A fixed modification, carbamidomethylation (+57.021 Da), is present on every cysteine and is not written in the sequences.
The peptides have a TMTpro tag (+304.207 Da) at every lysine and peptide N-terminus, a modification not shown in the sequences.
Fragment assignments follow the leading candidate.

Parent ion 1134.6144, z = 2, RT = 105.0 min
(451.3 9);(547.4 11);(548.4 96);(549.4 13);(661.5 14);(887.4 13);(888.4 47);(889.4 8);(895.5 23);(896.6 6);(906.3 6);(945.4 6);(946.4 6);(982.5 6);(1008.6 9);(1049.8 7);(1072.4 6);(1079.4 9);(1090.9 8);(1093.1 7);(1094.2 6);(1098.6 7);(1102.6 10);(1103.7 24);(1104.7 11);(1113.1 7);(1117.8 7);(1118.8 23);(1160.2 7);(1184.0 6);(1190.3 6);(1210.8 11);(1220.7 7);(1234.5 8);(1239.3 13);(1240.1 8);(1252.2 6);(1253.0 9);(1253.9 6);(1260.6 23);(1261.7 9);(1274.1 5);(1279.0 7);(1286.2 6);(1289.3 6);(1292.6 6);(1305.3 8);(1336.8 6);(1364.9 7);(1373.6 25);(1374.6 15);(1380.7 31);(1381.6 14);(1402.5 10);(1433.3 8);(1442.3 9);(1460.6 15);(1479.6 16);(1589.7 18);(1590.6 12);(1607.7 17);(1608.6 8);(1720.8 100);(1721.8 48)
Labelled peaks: y1 +K (451.3) | y2 +P (548.4) | y3 +I (661.5) | y5 +SF (895.5) | y6 +I (1008.6) | y9 +GWE (1380.7) | b5 (888.4) | b6 +G (945.4) | b8 +WE (1260.6) | b9 +I (1373.6) | b10 +S (1460.6) | b11 +F (1607.7) | b12 +I (1720.8) | b11-18 (1589.7) | y2 iso1 (549.4) | b5 iso1 (889.4) | y5 iso1 (896.6) | b8 iso1 (1261.7) | b9 iso1 (1374.6) | y9 iso1 (1381.6) | b11-18 iso1 (1590.6) | b11 iso1 (1608.6) | b12 iso1 (1721.8)
Peptide: SFSFDGWEISFIPK
Match confidence: 0.99
PTMs: only the fixed ones; Protein match: Tenascin-R (TNR, Q92752); Protein positions: 439-452; Specificity: one end was not made by the enzyme

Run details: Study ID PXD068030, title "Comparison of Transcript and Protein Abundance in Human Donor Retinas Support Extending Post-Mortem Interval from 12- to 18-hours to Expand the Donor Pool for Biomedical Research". Organism of origin: Homo sapiens. Recorded for this sample: material: retina (macular punch inferior to fovea); mixed in multiplex: post-mortem interval 12 h and 18 h, 7 donors; fraction: high pH fraction 34% acetonitrile. Protein digestion was performed with trypsin. For these measurements the instrument was Orbitrap Eclipse and fragmentation was done by CID. Fragment tolerance: 0.5 m/z.